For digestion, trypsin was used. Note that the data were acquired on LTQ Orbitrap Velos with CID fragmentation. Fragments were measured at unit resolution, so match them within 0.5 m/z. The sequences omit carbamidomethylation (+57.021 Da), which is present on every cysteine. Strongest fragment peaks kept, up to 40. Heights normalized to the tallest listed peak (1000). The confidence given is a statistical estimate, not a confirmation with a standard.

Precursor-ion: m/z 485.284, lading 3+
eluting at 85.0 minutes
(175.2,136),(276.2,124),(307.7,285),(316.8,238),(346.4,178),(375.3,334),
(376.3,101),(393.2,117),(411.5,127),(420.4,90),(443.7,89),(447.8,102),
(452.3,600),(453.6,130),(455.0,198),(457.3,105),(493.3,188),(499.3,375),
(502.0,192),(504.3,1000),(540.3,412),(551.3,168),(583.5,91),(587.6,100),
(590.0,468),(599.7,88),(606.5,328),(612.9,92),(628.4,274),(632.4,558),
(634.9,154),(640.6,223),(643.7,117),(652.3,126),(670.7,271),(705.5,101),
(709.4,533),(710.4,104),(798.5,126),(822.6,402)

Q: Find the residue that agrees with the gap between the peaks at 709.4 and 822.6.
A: The residue matching the gap of 113.2 is leucine or isoleucine (L/I), residue mass 113.1.

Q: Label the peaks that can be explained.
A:
- y4, 504.3
- b5 or y8(2+), 452.3
- y5, 632.4
- b8, 709.4
- b12(2+), 590.0
- b11(2+), 540.3
- b9, 822.6
- y3, 375.3
- y5(2+), 316.8
- b13(2+), 640.6
- y9(2+), 502.0
- b8-H2O(2+), 346.4
- b6 or y10(2+), 551.3
- y1, 175.2
- y2, 276.2
- y12(2+), 643.7
- b8 iso1, 710.4
- y3 iso1, 376.3

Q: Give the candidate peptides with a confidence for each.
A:
* APLAVVTGLQEVTR (confidence 99%)

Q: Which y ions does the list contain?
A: y1, y2, y3, y4, y5, y9 and y12.

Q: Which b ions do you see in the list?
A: b8, b9, b11, b12 and b13.